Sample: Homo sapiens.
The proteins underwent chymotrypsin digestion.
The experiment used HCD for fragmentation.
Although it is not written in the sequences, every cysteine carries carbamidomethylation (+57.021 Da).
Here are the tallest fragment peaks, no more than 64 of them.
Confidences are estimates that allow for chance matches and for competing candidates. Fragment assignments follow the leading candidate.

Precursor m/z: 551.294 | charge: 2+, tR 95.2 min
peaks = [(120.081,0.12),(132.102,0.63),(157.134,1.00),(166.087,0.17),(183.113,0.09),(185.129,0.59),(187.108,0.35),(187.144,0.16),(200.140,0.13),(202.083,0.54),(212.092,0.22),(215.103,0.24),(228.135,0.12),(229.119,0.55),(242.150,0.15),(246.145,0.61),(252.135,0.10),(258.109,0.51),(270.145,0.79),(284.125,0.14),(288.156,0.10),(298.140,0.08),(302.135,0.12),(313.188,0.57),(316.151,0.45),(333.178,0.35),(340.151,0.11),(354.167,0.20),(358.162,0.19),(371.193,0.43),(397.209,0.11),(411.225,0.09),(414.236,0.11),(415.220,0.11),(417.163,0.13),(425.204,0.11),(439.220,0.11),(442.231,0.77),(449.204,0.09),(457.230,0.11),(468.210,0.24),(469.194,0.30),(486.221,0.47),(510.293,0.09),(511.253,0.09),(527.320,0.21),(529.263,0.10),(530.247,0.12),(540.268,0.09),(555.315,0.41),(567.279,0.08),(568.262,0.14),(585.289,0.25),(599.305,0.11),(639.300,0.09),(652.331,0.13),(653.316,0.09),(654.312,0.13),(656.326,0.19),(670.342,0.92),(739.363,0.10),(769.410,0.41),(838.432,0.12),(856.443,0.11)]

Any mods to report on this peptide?
Modifications to report: none.

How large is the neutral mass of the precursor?
1100.573 Da, calculated as (m/z − 1.00728) × 2.

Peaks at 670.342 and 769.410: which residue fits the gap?
The peaks are 99.068 apart, matching valine (V) with residue mass 99.068.

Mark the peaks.
m/z 132.10: y1
m/z 157.13: a2
m/z 185.13: b2
m/z 187.11: int(VS)
m/z 202.08: int(SN)
m/z 215.10: int(DV)
m/z 228.14: y2-H2O
m/z 229.12: y2-NH3
m/z 242.15: int(LQ)
m/z 246.15: y2
m/z 258.11: int(QE)
m/z 284.13: int(DVS-H2O)
m/z 302.14: int(DVS)
m/z 313.19: b3
m/z 316.15: y3-NH3
m/z 333.18: y3
m/z 340.15: int(ELD-H2O)
m/z 358.16: int(ELD)
m/z 371.19: int(LQE)
m/z 414.24: y4-H2O
m/z 415.22: y4-NH3
m/z 425.20: b4-NH3
m/z 442.23: b4
m/z 457.23: int(ELDV)
m/z 486.22: int(QELD)
m/z 527.32: a5
m/z 529.26: y5-H2O
m/z 530.25: y5-NH3
m/z 555.32: b5
m/z 652.33: b6-H2O
m/z 653.32: b6-NH3
m/z 670.34: b6
m/z 769.41: b7
m/z 838.43: b8-H2O
m/z 856.44: b8

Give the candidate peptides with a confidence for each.
ALQELDVSNL
Posterior probability: 99%
Alternatives: n/a

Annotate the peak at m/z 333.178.
Ion y3 is the peak at m/z 333.178: the last 3 residues (SNL), charge 1+.

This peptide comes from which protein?
Vasorin (VASN, Q6EMK4), residues 265 to 274.